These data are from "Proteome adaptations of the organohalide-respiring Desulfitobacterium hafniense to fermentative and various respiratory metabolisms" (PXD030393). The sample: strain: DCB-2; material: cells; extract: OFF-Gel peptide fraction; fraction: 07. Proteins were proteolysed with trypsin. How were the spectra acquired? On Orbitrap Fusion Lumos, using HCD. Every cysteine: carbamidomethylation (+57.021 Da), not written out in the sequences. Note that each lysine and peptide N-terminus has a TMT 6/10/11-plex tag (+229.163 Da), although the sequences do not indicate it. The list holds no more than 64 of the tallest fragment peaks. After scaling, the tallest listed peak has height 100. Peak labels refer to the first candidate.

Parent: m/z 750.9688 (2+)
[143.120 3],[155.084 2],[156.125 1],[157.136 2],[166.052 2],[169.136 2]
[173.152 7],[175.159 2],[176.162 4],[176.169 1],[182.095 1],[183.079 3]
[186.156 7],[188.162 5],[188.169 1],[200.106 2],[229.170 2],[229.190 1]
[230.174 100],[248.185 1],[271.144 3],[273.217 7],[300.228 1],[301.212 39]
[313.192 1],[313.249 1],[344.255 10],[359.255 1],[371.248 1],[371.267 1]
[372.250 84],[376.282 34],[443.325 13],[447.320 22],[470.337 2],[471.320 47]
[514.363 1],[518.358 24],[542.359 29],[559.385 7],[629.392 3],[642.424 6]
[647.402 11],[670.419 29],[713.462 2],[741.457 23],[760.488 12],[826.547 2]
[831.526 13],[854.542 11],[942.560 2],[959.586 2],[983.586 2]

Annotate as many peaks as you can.
m/z 376.282: y1
m/z 447.320: y2
m/z 518.358: y3
m/z 647.402: y4
m/z 760.488: y5
m/z 831.526: y6
m/z 959.586: y7
m/z 301.212: b1
m/z 372.250: b2
m/z 471.320: b3
m/z 542.359: b4
m/z 670.419: b5
m/z 741.457: b6
m/z 854.542: b7
m/z 983.586: b8
m/z 359.255: y1-NH3
m/z 629.392: y4-H2O
m/z 942.560: y7-NH3
m/z 273.217: a1
m/z 344.255: a2
m/z 443.325: a3
m/z 514.363: a4
m/z 642.424: a5
m/z 713.462: a6
m/z 826.547: a7
m/z 200.106: int AQ
m/z 271.144: int AQA
m/z 313.192: int QAL
m/z 230.174: whole tag

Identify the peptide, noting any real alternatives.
{"AAVAQALEAAK": "near certain, 99%"}

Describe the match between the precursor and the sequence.
Error in ppm: +10.2 (calculated m/z 750.9611).

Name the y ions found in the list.
y1, y2, y3, y4, y5, y6 and y7.

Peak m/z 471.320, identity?
That peak, m/z 471.320, is b3: the first 3 residues (AAV), charge 1+.